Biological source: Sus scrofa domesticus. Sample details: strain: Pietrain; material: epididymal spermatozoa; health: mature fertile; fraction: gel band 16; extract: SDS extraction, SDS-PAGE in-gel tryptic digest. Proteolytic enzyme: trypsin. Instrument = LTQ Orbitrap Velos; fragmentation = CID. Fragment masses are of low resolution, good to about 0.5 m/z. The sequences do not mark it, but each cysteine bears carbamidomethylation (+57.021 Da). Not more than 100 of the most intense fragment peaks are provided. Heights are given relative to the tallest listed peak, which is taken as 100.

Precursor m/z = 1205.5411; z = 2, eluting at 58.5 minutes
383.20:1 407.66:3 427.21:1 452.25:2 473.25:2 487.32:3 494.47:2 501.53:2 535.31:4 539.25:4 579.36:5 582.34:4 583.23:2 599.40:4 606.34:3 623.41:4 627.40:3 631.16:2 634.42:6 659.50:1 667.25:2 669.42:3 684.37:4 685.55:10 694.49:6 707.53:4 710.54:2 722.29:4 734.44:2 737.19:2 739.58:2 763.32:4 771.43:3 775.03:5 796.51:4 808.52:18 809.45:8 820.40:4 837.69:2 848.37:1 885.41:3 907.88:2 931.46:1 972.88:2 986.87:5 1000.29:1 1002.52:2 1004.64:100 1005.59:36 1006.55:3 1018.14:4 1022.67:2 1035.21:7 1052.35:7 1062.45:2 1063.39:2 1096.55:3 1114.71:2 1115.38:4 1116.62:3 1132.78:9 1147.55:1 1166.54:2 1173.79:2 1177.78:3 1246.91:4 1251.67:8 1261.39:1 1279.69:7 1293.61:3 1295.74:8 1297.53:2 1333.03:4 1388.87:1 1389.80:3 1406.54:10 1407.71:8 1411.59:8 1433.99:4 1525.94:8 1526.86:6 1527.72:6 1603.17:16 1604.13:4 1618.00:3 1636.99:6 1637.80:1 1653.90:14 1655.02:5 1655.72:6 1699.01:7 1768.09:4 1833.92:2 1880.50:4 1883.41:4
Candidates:
  YYSTEIQDDYQPVTQQEFR, probability 0.99
Chemical formula: C107H152N26O38
Calculated mass: 2409.0761 Da
Share of listed intensity explained: 49%
Cleavages seen: 8 of 18
Measured neutral mass: 2409.068 Da
Order not shown by the fragments: Y1-I6, P12-V13, Q16-R19
Fragment matches:
  1004.64 y8
  1005.59 y8 M+1
  808.52 y6
  1653.90 y13
  1406.54 b11
  1132.78 y9
  1407.71 b11 M+1
  1525.94 y12
  1295.74 y10
  809.45 y6 M+1
  1636.99 y13-NH3
  1526.86 y12 M+1
  1655.02 y13 M+1
  579.36 y4
  707.53 y5
  885.41 b7
  1389.80 b11-NH3
  487.32 a4
  1114.71 y9-H2O
  1637.80 y13-NH3 M+1